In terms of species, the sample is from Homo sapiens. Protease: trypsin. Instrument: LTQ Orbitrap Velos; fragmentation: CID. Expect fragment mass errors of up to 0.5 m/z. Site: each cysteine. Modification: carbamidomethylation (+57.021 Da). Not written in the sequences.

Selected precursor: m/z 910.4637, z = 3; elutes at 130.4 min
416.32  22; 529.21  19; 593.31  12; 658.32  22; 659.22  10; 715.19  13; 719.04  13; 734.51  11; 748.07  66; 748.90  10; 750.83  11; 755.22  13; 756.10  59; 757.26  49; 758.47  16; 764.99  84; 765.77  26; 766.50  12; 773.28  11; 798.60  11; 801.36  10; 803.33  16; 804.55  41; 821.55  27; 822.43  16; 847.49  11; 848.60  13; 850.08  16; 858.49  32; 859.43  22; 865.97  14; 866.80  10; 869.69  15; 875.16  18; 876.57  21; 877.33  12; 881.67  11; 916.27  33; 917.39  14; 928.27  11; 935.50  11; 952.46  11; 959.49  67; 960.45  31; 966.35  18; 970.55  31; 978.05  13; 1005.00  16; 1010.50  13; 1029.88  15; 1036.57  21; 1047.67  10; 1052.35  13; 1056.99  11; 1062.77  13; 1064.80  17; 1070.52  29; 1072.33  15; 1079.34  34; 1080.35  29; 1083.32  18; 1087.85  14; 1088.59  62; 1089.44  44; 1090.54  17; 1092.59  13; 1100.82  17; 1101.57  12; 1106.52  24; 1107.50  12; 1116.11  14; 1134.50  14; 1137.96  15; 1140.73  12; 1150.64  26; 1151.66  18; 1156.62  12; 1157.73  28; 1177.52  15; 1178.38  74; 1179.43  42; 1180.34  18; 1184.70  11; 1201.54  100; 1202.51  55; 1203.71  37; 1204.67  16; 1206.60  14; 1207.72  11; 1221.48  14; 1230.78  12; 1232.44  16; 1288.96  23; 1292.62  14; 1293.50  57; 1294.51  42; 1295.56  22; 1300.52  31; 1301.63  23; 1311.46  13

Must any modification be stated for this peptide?
Yes. What should be reported: a heavy SILAC label on R5, a heavy SILAC label on K11 and a heavy SILAC label on K22.

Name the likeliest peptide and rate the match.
{"CYPDR[+10.0083]VDYVDK[+8.0142]VLETTVEIFNK[+8.0142]": 0.99}

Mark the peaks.
| m/z | ion |
|---|---|
| 416.32 | y3 |
| 529.21 | y4 |
| 658.32 | y5 |
| 659.22 | y5 isotope |
| 715.19 | b11 2+ |
| 719.04 | y12 2+ |
| 764.99 | b12 2+ |
| 801.36 | b6 |
| 821.55 | b13 2+ |
| 858.49 | y7 |
| 859.43 | y7 isotope |
| 916.27 | b7 |
| 917.39 | b7 isotope |
| 959.49 | y8 |
| 960.45 | y8 isotope |
| 1036.57 | b17 2+ |
| 1079.34 | b8 |
| 1080.35 | b8 isotope |
| 1088.59 | y9 |
| 1089.44 | y9 isotope |
| 1157.73 | b19 2+ |
| 1178.38 | b9 |
| 1179.43 | b9 isotope |
| 1201.54 | y10 |
| 1202.51 | y10 isotope |
| 1293.50 | b10 |
| 1294.51 | b10 isotope |
| 1300.52 | y11 |
| 1301.63 | y11 isotope |

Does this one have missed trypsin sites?
Zero.

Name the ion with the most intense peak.
The peak at m/z 1201.54 is y10: the last 10 residues (LETTVEIFNK), charge 1+.